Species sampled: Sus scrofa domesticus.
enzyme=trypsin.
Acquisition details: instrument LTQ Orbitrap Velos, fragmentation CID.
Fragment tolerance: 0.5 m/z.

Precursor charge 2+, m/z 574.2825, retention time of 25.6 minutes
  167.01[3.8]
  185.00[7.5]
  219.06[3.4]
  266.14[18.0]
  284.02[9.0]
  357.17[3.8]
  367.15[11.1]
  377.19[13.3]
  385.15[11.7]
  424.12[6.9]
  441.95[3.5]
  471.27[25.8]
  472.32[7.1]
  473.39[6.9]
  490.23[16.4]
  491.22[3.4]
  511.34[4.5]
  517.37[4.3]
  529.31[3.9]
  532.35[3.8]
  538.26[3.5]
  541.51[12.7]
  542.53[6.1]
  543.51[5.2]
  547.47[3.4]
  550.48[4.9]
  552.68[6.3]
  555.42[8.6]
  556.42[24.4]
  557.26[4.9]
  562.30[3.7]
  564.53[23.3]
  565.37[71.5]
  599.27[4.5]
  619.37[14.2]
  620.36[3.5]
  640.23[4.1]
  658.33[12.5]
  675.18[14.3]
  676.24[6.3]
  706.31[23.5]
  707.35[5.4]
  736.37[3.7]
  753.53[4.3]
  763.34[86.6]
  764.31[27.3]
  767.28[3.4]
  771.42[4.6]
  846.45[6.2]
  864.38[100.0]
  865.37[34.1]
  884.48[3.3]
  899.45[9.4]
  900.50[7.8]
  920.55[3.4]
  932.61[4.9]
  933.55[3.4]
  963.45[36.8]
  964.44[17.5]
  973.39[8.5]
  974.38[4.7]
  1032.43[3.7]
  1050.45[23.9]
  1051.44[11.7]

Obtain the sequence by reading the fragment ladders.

The 2+ precursor ion, m/z 574.2825, has neutral mass 1146.550 Da.

Take water plus a proton (19.018) as the start and read the y series from the C-terminus:
y ion 377.19: +358.17 = a gap of unknown composition
y ion 490.23: +113.04 = L/I
y ion 619.37: +129.14 = E
y ion 706.31: +86.94 = S
y ion 763.34: +57.03 = G
y ion 864.38: +101.04 = T
y ion 963.45: +99.07 = V
y ion 1050.45: +87.00 = S
From: last y ion; to: whole peptide (MH+); difference: 97.11 = P

b series, N-terminal residue first, counted from a proton (1.007):
b2 185.00: +183.99 = tentatively A + L/I, or P + S, order unknown
b3 284.02: +99.02 = V
b4 385.15: +101.13 = T
b6 529.31: +144.16 = tentatively G + S, order unknown
b7 658.33: +129.02 = E
b8 771.42: +113.09 = L/I
b10 973.39: +201.97 = tentatively A + M, or C + V, or D + S, or T + T, order unknown
The last b ion falls 156.16 short of MH+ minus water, which corresponds to R

That gives PSVTGSEL<gap 201.97>R; these steps do not settle the rest. Mass does not tell L from I, so L stands for either.

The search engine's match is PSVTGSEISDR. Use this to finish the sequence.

201.97 Da is SD, whose residues add up to 202.059.
Calculated mass 1146.552 Da; observed 1146.550 Da.

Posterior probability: 99%
What each peak is: y3 377.19, y4 490.23, y5 619.37, y6 706.31, y7 763.34, y8 864.38, y9 963.45, y10 1050.45, b2 185.00, b3 284.02, b4 385.15, b6 529.31, b7 658.33, b8 771.42, b10 973.39, y8-H2O 846.45, y10-H2O 1032.43, b2-H2O 167.01, b3-H2O 266.14, b4-H2O 367.15, b6-H2O 511.34, b7-H2O 640.23, a4 357.17, p-H2O++ 565.37, y4 isotope 491.22, y5 isotope 620.36, y6 isotope 707.35, y7 isotope 764.31, y8 isotope 865.37, y9 isotope 964.44, b10 isotope 974.38, y10 isotope 1051.44